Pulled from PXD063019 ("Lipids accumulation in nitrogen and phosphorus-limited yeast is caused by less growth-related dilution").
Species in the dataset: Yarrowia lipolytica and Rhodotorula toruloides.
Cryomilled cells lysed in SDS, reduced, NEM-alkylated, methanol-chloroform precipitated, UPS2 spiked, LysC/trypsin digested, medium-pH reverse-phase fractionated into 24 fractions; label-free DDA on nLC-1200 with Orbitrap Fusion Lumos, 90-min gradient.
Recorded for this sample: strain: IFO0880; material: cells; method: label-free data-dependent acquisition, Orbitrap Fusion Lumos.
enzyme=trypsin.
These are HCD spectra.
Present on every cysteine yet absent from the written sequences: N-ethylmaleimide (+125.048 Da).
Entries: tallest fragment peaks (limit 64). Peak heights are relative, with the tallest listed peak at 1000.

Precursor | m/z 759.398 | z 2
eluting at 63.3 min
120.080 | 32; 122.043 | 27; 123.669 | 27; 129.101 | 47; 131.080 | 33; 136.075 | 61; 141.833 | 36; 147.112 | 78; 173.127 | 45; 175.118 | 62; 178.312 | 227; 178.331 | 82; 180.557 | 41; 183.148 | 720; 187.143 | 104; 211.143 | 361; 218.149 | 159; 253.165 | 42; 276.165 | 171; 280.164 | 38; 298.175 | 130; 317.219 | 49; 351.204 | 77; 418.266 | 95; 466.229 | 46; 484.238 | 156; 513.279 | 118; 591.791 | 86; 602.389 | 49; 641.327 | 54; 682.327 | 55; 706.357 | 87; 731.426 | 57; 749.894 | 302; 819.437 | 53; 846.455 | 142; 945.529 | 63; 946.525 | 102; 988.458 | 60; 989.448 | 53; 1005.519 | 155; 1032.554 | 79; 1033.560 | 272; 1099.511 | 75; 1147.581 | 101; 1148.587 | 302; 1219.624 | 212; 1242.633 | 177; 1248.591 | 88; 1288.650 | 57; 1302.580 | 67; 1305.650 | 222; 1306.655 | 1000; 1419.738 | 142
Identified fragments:
175.12,y1
253.17,b2-17
276.17,y2
513.28,b4
682.33,b5-17
706.36,y6
819.44,y7
1005.52,y8
1242.63,b10
1248.59,y10
Candidate peptides: {"IRQDWIGIMETR": "90%"}
Matched intensity: 14% | Backbone bonds with an ion: 6 of 11 | Measured neutral mass: 1516.781 Da | Order not shown by the fragments: I1-R2, Q3-D4, G7-E10